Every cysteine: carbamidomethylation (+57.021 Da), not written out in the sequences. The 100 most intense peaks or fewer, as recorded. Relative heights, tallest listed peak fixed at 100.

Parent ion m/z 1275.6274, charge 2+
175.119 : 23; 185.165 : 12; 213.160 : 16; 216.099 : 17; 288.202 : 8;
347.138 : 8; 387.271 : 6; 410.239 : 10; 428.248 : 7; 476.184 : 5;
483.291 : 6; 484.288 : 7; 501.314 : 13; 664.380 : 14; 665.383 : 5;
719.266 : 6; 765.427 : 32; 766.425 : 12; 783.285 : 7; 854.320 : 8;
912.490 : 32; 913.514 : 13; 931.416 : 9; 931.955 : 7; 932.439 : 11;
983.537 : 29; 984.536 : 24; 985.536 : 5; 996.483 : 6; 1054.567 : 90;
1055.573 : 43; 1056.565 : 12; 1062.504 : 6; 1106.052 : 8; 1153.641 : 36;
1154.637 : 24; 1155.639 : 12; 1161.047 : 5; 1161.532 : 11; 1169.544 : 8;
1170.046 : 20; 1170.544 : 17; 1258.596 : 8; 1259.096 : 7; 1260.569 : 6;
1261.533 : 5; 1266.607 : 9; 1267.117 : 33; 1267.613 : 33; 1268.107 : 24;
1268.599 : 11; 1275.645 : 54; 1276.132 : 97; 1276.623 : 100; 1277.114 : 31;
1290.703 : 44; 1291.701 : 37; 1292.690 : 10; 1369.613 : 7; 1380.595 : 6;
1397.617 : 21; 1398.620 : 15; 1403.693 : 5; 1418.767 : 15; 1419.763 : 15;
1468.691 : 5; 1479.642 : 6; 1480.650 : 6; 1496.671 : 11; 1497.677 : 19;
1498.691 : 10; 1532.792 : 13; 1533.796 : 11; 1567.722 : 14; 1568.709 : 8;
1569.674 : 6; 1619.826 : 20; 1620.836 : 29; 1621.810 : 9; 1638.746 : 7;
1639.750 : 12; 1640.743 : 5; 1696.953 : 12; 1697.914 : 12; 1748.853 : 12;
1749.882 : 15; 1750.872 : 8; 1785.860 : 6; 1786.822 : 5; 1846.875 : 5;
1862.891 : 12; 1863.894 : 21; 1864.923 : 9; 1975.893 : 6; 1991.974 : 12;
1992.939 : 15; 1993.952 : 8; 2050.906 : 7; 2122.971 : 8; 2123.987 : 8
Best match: IVSQMENESNQHVAAFTYNVLR (0.99)
PTMs: none; Mass error: +2.7 ppm; Matched intensity: 66%; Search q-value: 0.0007; Neutral mass: 2549.240 Da; Specificity: one end was not made by the enzyme; Order not shown by the fragments: I1-V2, S3-Q4
Annotation: 175.119 = y1, 185.165 = a2, 213.160 = b2, 216.099 = int SQ, 288.202 = y2, 347.138 = int SQM, 387.271 = y3, 410.239 = b4-18, 428.248 = b4, 476.184 = int SQME, 484.288 = y4-17, 501.314 = y4, 664.380 = y5, 665.383 = y5 M+1, 765.427 = y6, 766.425 = y6 M+1, 912.490 = y7, 931.416 = b8, 931.955 = y16^2, 983.537 = y8, 984.536 = y8 M+1, 985.536 = y8 M+2, 996.483 = y17^2, 1054.567 = y9, 1055.573 = y9 M+1, 1153.641 = y10, 1154.637 = y10 M+1, 1155.639 = y10 M+2, 1169.544 = y20^2, 1170.046 = y20^2 M+1, 1170.544 = y20^2 M+2, 1260.569 = b11, 1266.607 = prec-18^2, 1267.117 = prec-17^2, 1267.613 = prec-17^2 M+1, 1268.107 = prec-17^2 M+2, 1268.599 = prec-17^2 M+3, 1290.703 = y11, 1291.701 = y11 M+1, 1369.613 = a12, 1380.595 = b12-17, 1397.617 = b12, 1398.620 = b12 M+1, 1418.767 = y12, 1419.763 = y12 M+1, 1468.691 = a13, 1479.642 = b13-17, 1480.650 = b13-17 M+1, 1496.671 = b13, 1497.677 = b13 M+1, 1498.691 = b13 M+2, 1532.792 = y13, 1533.796 = y13 M+1, 1567.722 = b14, 1619.826 = y14, 1620.836 = y14 M+1, 1638.746 = b15, 1639.750 = b15 M+1, 1640.743 = b15 M+2, 1748.853 = y15, 1862.891 = y16, 1863.894 = y16 M+1, 1991.974 = y17, 2122.971 = y18, 2123.987 = y18 M+1

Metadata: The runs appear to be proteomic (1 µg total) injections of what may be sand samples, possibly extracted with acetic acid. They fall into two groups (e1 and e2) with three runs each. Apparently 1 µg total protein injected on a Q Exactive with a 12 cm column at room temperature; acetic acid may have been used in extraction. Peptides were generated by digestion with trypsin. Frag. method: HCD.